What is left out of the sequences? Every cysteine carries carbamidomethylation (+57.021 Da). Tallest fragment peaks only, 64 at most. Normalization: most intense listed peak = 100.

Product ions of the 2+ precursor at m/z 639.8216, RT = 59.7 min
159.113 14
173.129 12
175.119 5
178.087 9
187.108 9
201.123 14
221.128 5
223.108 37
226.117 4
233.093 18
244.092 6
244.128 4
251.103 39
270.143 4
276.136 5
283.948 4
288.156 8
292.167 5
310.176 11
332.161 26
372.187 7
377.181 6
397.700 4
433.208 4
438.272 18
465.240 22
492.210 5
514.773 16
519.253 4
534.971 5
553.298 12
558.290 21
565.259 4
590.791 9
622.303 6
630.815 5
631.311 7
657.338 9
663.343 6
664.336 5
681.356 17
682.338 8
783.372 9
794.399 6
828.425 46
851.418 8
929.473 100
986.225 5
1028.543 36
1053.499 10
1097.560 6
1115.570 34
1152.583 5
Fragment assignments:
- y2 +YK, 310.18
- y3 +K, 438.27
- y4 +D, 553.30
- y5 +Q, 681.36
- y6 +F, 828.43
- y7 +T, 929.47
- y7++, 465.24
- y8 +V, 1028.54
- y8++, 514.77
- y9 +S, 1115.57
- y9++, 558.29
- b2 +YS, 251.10
- y2-H2O, 292.17
- y5-H2O, 663.34
- y5-NH3, 664.34
- y9-H2O, 1097.56
- b2-H2O, 233.09
- b3-H2O, 332.16
- b4-H2O, 433.21
- a2, 223.11
- precursor-H2O++, 630.82
- precursor-NH3++, 631.31
- int SV-CO, 159.11
- int VT-CO, 173.13
- int SV, 187.11
- int VT, 201.12
- int QD, 244.09
- int DK, 244.13
- int SVT-H2O, 270.14
- int FQ, 276.14
- int SVT, 288.16
- int QDK, 372.19
- int TFQ, 377.18
- int TFQD, 492.21
- int FQDK, 519.25
Proposed peptide: YSVTFQDKYK, 99%
Modifications: none
Matched intensity: 84%
Bond coverage: 8 of 9
From protein: Uncharacterized protein (aq_644, O66885)
Position in protein: 106-115
Organism: Aquifex aeolicus
Neutral mass: 1277.629 Da

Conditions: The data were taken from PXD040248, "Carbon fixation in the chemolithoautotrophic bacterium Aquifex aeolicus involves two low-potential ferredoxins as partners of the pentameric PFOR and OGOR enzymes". The sample derives from Aquifex aeolicus. Experimental condition: strain: VF5; material: cells; medium: SME mineral medium with H2/CO2 and thiosulfate; time: late exponential phase; extract: soluble fraction. Proteins were subjected to digestion with trypsin. MS/MS on Q Exactive, fragmentation by HCD.